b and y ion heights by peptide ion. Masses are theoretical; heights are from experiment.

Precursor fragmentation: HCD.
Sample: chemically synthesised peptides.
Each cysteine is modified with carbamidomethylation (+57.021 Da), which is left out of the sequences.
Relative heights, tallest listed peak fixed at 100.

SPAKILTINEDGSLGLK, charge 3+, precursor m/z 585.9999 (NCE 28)
147.113 11 y1
185.092 15 b2
256.129 6 b3
260.197 5 y2
317.218 21 y3
356.224 13 b7++
384.224 10 b4
412.766 3 b8++
430.302 13 y4
466.738 10 y9++
469.787 11 b9++
497.308 17 b5
517.334 8 y5
523.280 3 y10++
534.308 7 b10++
573.804 2 y11++
574.356 61 y6
591.822 1 b11++
610.392 31 b6
689.383 95 y7
711.440 93 b7
748.901 5 b15++
750.935 4 y14++
786.454 15 y15++
818.425 69 y8
824.524 34 b8
834.980 1 y16++
932.468 100 y9
938.567 6 b9
1045.552 8 y10
1146.600 4 y11
1259.684 1 y12

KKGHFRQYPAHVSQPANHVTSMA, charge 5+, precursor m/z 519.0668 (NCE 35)
129.102 100 b2++
221.095 15 y2
257.197 9 b2
405.224 4 b10+++
441.756 2 b7++
450.911 56 b11+++
483.934 20 b12+++
512.944 42 b13+++
523.288 12 b8++
555.630 49 b14+++
571.815 19 b9++
587.981 10 b15+++
607.333 76 b10++
611.660 25 b16+++
649.675 57 b17+++
675.863 81 b11++
695.361 35 b18+++
725.397 16 b12++
768.913 15 b13++
832.942 34 b14++
916.987 11 b16++
974.008 32 b17++

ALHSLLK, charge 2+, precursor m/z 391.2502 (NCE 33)
147.113 95 y1
185.128 10 b2
260.197 36 y2
299.190 100 y5++
322.187 35 b3
355.732 21 y6++
373.281 19 y3
409.219 40 b4
460.313 66 y4
522.303 23 b5
597.372 71 y5
635.388 6 b6
710.456 6 y6

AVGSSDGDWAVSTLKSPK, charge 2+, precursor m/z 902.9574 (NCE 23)
147.113 2 y1
171.113 4 b2
244.166 13 y2
315.166 2 b4
331.198 26 y3
459.293 7 y4
517.225 11 b6
572.377 3 y5
644.848 9 y12++
673.424 5 y6
689.274 23 b8
745.878 14 y14++
760.456 30 y7
781.378 3 b16++
789.394 17 y15++
817.905 100 y16++
859.525 17 y8
867.439 12 y17++
875.353 11 b9
930.562 22 y9
946.390 9 b10
1045.458 12 b11
1116.641 32 y10
1132.491 4 b12
1231.668 5 y11
1288.690 26 y12
1346.622 5 b14
1403.717 12 y13
1474.717 7 b15
1490.749 14 y14
1561.749 13 b16
1634.802 12 y16

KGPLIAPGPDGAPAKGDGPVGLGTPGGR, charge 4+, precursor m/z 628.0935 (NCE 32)
175.119 3 y1
186.124 2 b2
193.611 18 y4++
244.135 4 y5++
283.176 2 b3
289.162 7 y3
329.188 3 y7++
386.215 72 y4
396.261 6 b4
455.759 1 y10++
473.771 5 b10++
487.262 17 y5
502.282 17 b11++
509.345 30 b5
537.801 9 b12++
544.284 100 y6
560.288 2 y19+++
580.382 53 b6
592.639 3 y20+++
634.341 7 y14++
643.997 5 y22+++
657.368 11 y7
667.676 3 y23+++
669.860 2 y15++
677.434 3 b7
714.389 47 y8
718.386 45 y16++
734.456 30 b8
753.905 2 y17++
771.917 2 b17++
782.416 9 y18++
800.428 38 b18++
813.458 6 y9
839.929 6 y19++
888.455 2 y20++
898.489 4 b20++
910.510 2 y10
916.966 4 y21++
926.999 16 b21++
946.536 5 b10
967.532 6 y11
1003.557 10 b11
1074.594 25 b12
1082.559 2 y12
1139.580 6 y13
1242.684 5 b14

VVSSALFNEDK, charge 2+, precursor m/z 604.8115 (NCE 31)
147.113 4 y1
199.144 29 b2
262.140 4 y2
286.176 4 b3
391.182 2 y3
505.225 13 y4
652.294 19 y5
765.378 18 y6
836.415 12 y7
923.447 15 y8
1010.479 100 y9
1109.547 7 y10

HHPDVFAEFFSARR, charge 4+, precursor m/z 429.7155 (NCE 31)
175.119 15 y1
244.106 39 b4++
245.148 2 y4++
275.125 70 b2
293.640 4 b5++
318.682 6 y5++
367.174 2 b6++
392.217 35 y6++
456.738 39 y7++
487.205 31 b4
489.289 4 y4
492.257 100 y8++
565.791 67 y9++
586.273 31 b5
615.325 16 y10++
636.358 4 y5
672.838 12 y11++
733.342 4 b6
783.426 3 y6

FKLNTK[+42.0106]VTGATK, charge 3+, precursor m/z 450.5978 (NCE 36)
147.113 31 y1
239.137 1 y5++
248.160 59 y2
276.171 25 b2
319.198 16 y3
376.219 56 y4
389.255 23 b3
477.267 100 y5
481.269 4 y9++
503.298 7 b4
576.335 68 y6
601.859 1 y11++
604.345 23 b5
746.441 9 y7
774.451 7 b6
847.488 3 y8
961.531 2 y9

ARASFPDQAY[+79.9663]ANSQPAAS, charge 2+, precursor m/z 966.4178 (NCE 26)
177.087 2 y2
228.146 1 b2
248.124 1 y3
299.183 1 b3
345.177 100 y4
386.215 2 b4
473.235 3 y5
533.283 17 b5
629.766 3 b11++
686.788 4 b12++
730.304 9 b13++
745.363 10 b7
794.333 16 b14++
842.859 7 b15++
873.421 6 b8
878.378 11 b16++
913.897 11 b17++
944.458 10 b9
1059.414 1 y10
1187.488 11 b10
1258.525 7 b11
1372.568 7 b12
1399.553 4 y13
1459.600 4 b13
1587.659 46 b14